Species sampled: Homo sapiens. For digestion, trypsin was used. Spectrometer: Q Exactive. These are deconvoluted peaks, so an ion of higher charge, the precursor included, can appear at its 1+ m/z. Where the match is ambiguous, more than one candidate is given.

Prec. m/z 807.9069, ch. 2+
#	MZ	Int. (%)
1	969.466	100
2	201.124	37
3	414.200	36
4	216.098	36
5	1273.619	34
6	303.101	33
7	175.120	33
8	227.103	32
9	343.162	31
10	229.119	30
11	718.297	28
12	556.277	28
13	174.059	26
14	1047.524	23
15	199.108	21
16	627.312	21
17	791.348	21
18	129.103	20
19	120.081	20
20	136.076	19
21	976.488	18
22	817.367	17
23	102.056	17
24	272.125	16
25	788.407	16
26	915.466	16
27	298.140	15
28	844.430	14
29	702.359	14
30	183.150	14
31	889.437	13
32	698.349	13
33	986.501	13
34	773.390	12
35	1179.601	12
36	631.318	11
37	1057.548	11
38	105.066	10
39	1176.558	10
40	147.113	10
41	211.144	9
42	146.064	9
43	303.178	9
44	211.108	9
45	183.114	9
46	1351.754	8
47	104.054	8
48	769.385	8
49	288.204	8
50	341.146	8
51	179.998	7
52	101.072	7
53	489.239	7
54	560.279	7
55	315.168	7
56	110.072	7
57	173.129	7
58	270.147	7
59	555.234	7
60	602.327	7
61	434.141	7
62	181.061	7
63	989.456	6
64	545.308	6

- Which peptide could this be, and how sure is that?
  EVLPEASTWEQGLR
Conf.: almost certain, 99%

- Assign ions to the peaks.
  y1 175.12, y2 288.20, y5 602.33, y6 788.41, y8 976.49, y9 1047.52, y10 1176.56, y11 1273.62, b2 229.12, b2-H2O 211.11, a1 102.06, a2 201.12, PEA internal 298.14, immonium Q 101.07